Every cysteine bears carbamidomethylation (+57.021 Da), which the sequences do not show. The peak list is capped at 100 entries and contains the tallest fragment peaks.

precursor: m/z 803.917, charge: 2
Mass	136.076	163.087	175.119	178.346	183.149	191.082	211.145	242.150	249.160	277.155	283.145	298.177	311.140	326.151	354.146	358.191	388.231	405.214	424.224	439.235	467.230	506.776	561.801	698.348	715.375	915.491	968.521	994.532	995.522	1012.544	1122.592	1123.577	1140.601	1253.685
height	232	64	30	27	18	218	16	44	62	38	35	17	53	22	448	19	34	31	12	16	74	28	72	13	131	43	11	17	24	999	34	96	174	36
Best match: [Carbamyl]-FYIQPLSPTEAAAR
Probability correct: 0.90
Modifications: carbamylation on the N-terminus
Formula: C73H111N19O22
Calculated mass: 1605.8151 Da
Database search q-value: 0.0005
Measured neutral mass: 1605.819 Da
Order taken from the database: L6-S7, P8-E10
Matched peaks:
  175.119 y1
  388.231 y4
  715.375 y7
  358.191 y7 2+
  915.491 y9
  1012.544 y10
  506.776 y10 2+
  1140.601 y11
  1253.685 y12
  191.082 b1
  354.146 b2
  467.230 b3
  698.348 y7-NH3
  994.532 y10-H2O
  995.522 y10-NH3
  1122.592 y11-H2O
  1123.577 y11-NH3
  561.801 y11-H2O 2+
  163.087 a1
  326.151 a2
  439.235 a3
  183.149 internal PL-CO
  211.145 internal PL
  242.150 internal IQ
  249.160 internal YI-CO
  277.155 internal YI
  298.177 internal PLS
  405.214 internal YIQ
  136.076 imm. Y

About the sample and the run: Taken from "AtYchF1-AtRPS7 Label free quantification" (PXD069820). Sample species: Arabidopsis thaliana. Conditions of this sample: material: whole seedlings; time: 11 days old. Proteins were proteolysed with trypsin. Run on Orbitrap Fusion Lumos, fragmented with HCD.